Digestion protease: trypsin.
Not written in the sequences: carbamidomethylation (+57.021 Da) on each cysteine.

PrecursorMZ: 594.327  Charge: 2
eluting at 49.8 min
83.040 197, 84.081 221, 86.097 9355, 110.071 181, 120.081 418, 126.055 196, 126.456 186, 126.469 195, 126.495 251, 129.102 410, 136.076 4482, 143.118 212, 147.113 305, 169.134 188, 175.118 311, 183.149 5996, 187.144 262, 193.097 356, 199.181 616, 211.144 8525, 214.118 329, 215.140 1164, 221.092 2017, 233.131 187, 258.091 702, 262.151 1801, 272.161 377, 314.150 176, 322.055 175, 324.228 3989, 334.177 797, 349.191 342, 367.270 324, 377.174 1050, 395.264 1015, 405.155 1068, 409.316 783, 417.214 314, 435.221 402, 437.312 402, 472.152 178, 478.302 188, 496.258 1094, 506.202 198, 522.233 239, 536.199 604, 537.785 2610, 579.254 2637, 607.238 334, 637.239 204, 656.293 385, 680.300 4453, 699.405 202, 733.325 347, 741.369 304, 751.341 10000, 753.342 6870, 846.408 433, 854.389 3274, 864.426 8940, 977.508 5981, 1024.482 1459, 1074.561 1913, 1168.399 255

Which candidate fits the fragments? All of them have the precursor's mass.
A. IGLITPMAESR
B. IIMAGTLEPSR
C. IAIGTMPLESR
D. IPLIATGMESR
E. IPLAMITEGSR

IPLIATGMESR, candidate D. Compare the matched b and y ions: 4 for A, 4 for B, 5 for C, 13 for D and 9 for E.

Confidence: secure, 99%
Matched peaks: 175.118 is y(1)+, 262.151 is y(2)+, 522.233 is y(4)+, 579.254 is y(5)+, 680.300 is y(6)+, 751.341 is y(7)+, 864.426 is y(8)+, 977.508 is y(9)+, 1074.561 is y(10)+, 537.785 is y(10)++, 211.144 is b(2)+, 324.228 is b(3)+, 437.312 is b(4)+, 733.325 is y(7)-H2O+, 846.408 is y(8)-H2O+, 183.149 is a(2)+, 409.316 is a(4)+, 395.264 is int. PLIA, 86.097 is Imm-L/I